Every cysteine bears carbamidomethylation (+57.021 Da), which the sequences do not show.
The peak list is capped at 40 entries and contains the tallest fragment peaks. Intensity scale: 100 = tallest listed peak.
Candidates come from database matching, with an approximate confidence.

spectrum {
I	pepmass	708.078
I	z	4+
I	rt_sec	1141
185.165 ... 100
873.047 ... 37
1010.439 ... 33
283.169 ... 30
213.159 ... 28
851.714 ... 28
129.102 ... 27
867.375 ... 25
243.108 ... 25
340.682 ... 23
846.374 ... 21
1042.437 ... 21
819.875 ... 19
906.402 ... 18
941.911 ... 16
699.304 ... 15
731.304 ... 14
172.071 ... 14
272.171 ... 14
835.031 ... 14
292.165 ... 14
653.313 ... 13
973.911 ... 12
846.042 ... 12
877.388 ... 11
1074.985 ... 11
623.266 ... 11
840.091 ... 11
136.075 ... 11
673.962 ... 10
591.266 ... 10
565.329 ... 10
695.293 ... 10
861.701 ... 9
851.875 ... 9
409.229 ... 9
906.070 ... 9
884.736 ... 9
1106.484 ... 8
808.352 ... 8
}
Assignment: IVNGAYKHEDLQTDESSM[Oxidation]DDRHPR
Reliability: 0.99
Molecular formula: C116H181N37O44S | Calculated monoisotopic mass: 2828.2784 Da | Organism: Homo sapiens | Stretches of unproven order: G4-Y6, E9-D10, L11-Q12, T13-D14, E15-D19, P23-R24
Peaks accounted for: a2 at 185.165; y22+++ at 873.047; y17-CH4SO++ at 1010.439; y4++ at 283.169; b2 at 213.159; int NGA at 243.108; y5++ at 340.682; y17++ at 1042.437; y14-CH4SO++ at 819.875; y23+++ isotope at 906.402; y16-CH4SO++ at 941.911; y12-CH4SO++ at 699.304; y12++ at 731.304; int NG at 172.071; y2 at 272.171; y21+++ at 835.031; int YK at 292.165; y16++ at 973.911; y10++ at 623.266; imm Y at 136.075; y10-CH4SO++ at 591.266; y4 at 565.329; y17+++ at 695.293; y14++ at 851.875; y3 at 409.229; y23+++ at 906.070; y18++ at 1106.484

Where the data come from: The sample analysed here came from Homo sapiens. Sample conditions: clinical group: histologically normal; time: fetal; material: testis; extract: basic reversed-phase peptide fractionation; method: basic reversed-phase fractionation, LTQ Orbitrap Elite; fraction: 26. The proteins were cleaved with trypsin. Fragmentation technique: HCD.